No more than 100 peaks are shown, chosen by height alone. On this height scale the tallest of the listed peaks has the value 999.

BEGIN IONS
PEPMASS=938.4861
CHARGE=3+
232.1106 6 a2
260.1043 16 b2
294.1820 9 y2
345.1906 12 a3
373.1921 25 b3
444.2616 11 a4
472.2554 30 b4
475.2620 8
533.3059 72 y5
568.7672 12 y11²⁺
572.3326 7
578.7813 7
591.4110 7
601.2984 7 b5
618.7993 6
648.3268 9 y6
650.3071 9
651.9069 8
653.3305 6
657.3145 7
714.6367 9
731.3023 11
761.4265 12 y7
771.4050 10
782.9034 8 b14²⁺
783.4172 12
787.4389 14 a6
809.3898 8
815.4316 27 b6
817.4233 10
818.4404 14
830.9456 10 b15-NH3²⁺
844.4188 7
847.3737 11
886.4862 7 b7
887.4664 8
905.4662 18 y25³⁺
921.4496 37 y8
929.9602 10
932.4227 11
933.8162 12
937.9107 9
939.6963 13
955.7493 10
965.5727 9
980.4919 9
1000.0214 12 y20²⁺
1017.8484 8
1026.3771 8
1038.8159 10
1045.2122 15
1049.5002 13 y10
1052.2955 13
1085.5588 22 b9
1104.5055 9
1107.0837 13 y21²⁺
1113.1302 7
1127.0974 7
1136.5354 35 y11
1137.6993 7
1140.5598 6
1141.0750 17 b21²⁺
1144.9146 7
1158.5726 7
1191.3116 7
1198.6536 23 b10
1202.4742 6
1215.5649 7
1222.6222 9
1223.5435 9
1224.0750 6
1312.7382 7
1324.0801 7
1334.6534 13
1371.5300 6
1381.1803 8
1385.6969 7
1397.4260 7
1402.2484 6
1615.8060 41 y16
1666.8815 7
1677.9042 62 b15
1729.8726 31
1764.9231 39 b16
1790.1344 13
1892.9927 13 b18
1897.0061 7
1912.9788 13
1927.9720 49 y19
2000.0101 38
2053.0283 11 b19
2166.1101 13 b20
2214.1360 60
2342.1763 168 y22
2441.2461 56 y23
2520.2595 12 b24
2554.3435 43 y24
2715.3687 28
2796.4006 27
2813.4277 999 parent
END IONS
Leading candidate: VC(cam)LVEK(hib)AAQIGAHTLSGAC(cam)LDPAAFK
Estimated confidence: fairly confident, 90%
PTMs: carbamidomethylation on C2, hydroxyisobutyrylation on K6 and carbamidomethylation on C19
Elemental formula: C123H201N33O38S2
Precursor error: +4.0 ppm
From protein: Electron transfer flavoprotein-ubiquinone oxidoreductase, mitochondrial (Etfdh, Q921G7)
Protein positions: 99-124
Species: Mus musculus
Observed mass: 2812.436 Da
Residues the ladder does not order: A8-Q9, G11-T14, G17-A18, P22-A24, F25-K26

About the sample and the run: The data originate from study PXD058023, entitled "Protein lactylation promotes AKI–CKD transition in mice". Organism: Mus musculus. The study asks whether protein lactylation drives the transition from acute kidney injury to chronic kidney disease in mice. Severe and moderate ischemic AKI models (35 or 25 min bilateral renal ischemia) were compared, and the lactylome of kidney tissue was profiled over time after injury. Experimental condition: material: kidney. The digestion used trypsin. Measurements were performed with timsTOF Pro as the instrument. Fragments with a clear isotope pattern were recalculated as singly charged ions.